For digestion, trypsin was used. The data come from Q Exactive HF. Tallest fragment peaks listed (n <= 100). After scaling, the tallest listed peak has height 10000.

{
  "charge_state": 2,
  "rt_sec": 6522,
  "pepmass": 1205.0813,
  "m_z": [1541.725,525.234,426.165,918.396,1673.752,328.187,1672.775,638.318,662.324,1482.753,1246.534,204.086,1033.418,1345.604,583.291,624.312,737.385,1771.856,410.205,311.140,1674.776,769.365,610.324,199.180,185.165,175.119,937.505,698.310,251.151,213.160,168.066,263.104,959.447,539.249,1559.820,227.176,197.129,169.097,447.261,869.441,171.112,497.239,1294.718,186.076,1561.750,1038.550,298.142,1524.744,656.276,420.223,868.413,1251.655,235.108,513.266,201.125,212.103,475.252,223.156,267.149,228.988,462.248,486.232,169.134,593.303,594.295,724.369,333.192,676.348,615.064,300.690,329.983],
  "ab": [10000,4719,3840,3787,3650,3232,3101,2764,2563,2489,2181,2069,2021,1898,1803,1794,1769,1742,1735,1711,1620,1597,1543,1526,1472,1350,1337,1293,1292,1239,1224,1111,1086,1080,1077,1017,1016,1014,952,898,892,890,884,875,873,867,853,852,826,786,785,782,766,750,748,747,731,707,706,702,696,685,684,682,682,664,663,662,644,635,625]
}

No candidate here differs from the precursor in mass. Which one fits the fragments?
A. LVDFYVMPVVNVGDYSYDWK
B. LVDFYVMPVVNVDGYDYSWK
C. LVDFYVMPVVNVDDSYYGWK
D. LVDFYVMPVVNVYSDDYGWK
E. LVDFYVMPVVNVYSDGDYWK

The answer is B, LVDFYVMPVVNVDGYDYSWK. b and y ions matched to peaks: 14 for A, 17 for B, 14 for C, 13 for D and 13 for E.

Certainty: 0.99
Annotation: 185.165 [a(2)] | 213.160 [b(2)] | 328.187 [b(3)] | 333.192 [y(2)] | 410.205 [internal-FYV] | 420.223 [y(3)] | 426.165 [internal-DFY] | 447.261 [a(4)] | 475.252 [b(4)] | 525.234 [internal-VDFY] | 583.291 [y(4)] | 610.324 [a(5)] | 638.318 [b(5)] | 698.310 [y(5)] | 737.385 [b(6)] | 868.413 [b(7)] | 918.396 [y(7)] | 959.447 [y(16)-17(2+)] | 1033.418 [y(8)] | 1246.534 [y(10)] | 1345.604 [y(11)] | 1541.725 [y(13)] | 1672.775 [y(14)] | 1771.856 [y(15)]